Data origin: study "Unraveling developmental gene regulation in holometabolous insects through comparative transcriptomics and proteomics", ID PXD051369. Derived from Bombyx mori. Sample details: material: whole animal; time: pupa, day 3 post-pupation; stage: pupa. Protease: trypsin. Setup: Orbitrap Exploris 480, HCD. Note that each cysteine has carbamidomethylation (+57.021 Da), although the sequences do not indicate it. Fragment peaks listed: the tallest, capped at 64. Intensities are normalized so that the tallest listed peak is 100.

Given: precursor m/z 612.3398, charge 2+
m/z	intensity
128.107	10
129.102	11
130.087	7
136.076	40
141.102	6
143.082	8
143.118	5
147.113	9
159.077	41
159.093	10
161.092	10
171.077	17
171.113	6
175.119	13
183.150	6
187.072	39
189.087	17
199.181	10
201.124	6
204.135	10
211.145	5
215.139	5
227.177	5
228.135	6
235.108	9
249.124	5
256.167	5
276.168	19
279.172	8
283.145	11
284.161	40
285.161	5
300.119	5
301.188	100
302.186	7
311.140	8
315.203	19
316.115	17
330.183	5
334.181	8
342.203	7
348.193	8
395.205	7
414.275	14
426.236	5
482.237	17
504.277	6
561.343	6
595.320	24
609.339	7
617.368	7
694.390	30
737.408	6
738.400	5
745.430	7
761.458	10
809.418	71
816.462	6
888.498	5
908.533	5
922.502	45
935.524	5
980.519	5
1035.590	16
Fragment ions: Y immonium at 136.076 | a2 at 161.092 | b2-H2O at 171.077 | y1 at 175.119 | b2 at 189.087 | b3-H2O at 284.161 | int LLD at 342.203 | y3 at 395.205 | y4 at 482.237 | y5 at 595.320 | y6 at 694.390 | y7 at 809.418 | y8 at 922.502 | y9 at 1035.590
Peptide: STLLDVLSGYR
Est. probability: 90%
Alternative assignments: none in contention
Precursor error: +7.6 ppm
Cleavages seen: 8 of 10
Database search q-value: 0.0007
Order not shown by the fragments: S1-T2, G9-Y10